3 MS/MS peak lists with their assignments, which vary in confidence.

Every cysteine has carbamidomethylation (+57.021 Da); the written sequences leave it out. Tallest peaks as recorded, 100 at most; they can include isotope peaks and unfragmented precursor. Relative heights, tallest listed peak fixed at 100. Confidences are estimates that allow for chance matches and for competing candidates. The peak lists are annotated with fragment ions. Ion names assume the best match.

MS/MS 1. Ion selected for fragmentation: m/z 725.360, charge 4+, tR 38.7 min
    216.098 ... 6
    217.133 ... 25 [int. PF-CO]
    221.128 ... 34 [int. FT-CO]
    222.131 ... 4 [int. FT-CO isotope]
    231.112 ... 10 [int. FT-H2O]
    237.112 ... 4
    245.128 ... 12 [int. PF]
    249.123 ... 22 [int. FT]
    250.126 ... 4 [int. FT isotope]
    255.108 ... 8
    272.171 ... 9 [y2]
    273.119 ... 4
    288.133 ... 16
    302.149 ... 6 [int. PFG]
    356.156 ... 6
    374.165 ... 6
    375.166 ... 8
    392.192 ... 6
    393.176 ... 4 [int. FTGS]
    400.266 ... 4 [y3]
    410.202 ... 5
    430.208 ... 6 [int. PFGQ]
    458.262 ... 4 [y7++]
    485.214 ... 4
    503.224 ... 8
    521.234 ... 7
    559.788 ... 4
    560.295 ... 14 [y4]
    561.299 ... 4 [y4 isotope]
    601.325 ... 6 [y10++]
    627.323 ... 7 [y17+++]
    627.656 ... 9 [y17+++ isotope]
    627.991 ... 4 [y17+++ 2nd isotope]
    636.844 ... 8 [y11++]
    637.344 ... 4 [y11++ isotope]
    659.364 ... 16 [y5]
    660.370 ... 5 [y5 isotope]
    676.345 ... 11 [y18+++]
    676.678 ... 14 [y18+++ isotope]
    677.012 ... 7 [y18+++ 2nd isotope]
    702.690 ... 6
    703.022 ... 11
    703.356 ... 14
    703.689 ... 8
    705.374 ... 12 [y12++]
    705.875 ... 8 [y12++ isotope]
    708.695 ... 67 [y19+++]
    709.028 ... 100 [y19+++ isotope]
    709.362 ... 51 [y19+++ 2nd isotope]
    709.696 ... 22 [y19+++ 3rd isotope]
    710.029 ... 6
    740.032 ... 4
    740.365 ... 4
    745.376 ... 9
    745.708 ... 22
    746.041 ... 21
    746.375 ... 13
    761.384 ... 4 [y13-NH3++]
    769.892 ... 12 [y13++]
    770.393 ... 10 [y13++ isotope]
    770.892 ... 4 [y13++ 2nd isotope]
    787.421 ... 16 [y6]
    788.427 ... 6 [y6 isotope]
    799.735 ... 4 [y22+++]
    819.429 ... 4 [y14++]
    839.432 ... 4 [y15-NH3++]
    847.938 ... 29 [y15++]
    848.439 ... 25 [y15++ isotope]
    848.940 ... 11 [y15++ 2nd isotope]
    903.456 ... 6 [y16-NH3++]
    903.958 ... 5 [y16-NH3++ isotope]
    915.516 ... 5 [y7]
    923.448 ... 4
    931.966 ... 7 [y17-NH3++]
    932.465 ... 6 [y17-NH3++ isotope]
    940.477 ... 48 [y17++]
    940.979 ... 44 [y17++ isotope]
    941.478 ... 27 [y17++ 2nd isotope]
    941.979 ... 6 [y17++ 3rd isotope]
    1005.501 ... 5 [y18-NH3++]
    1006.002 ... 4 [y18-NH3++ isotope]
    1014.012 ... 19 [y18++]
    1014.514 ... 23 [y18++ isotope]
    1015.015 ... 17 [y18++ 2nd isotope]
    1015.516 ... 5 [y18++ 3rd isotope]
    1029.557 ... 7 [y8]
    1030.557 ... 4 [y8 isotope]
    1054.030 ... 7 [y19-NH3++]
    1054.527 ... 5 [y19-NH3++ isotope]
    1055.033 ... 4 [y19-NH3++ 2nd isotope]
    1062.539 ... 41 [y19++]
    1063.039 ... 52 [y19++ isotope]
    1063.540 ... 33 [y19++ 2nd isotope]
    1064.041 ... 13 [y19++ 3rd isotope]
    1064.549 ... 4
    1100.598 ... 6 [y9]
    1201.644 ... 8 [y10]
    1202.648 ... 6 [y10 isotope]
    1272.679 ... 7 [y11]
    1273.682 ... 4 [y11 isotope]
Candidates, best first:
#1 PRFTGSQ[Deamidated]PFGQGVEHATANKQVCKPR	65%
#2 PRFTGSQPFGQGVEHATANKQVCKPR picked at isotope +1	20%

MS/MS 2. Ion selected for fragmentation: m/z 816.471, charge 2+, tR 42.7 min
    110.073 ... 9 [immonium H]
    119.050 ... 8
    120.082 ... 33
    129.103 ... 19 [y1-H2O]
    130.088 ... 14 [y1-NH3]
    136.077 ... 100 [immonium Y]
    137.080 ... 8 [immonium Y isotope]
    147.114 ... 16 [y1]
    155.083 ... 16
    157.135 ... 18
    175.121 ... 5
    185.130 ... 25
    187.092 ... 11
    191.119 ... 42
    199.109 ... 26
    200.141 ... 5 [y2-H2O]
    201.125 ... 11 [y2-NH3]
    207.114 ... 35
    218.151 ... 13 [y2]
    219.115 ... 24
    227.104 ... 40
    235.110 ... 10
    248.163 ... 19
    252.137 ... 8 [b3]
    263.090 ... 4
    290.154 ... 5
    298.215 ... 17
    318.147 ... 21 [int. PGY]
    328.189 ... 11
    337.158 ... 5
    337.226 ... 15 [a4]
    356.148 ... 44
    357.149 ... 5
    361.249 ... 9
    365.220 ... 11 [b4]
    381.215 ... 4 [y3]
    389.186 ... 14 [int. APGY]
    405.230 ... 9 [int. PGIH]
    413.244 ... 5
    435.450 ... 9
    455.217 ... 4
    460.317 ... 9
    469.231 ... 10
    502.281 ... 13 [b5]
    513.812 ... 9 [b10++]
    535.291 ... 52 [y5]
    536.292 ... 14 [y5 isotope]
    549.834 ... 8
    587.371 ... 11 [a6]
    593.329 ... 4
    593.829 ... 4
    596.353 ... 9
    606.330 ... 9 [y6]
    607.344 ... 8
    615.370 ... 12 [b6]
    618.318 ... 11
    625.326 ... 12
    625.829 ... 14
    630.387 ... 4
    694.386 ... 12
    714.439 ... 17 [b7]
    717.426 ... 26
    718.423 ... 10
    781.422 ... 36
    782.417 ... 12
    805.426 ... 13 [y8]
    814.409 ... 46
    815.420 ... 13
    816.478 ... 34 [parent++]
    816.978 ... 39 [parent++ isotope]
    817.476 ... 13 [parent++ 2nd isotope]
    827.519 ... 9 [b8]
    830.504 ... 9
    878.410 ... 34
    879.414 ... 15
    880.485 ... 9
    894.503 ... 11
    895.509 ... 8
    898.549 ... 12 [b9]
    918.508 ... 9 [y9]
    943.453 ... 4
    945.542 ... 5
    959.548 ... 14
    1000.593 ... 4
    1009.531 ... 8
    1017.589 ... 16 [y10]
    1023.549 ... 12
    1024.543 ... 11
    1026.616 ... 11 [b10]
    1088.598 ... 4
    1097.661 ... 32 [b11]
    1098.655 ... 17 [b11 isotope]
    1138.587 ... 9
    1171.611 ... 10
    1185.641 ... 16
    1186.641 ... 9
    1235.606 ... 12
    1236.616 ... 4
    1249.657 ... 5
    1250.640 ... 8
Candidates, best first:
#1 PPGIHIVIAQAPGYAK	98%

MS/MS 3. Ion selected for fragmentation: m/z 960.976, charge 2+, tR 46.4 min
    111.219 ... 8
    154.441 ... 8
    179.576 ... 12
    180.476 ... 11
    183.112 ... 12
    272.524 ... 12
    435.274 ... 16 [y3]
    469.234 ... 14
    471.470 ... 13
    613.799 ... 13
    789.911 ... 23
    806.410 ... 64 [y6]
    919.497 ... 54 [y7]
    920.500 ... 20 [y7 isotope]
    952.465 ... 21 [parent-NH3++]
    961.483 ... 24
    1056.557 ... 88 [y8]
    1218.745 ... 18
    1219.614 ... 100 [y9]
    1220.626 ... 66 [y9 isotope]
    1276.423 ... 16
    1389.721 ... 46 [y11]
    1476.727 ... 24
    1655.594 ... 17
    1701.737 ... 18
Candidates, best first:
#1 EVDTSGIYHINQEIFR	90%

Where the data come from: Material from Homo sapiens was analysed. Spectra were acquired by HCD fragmentation.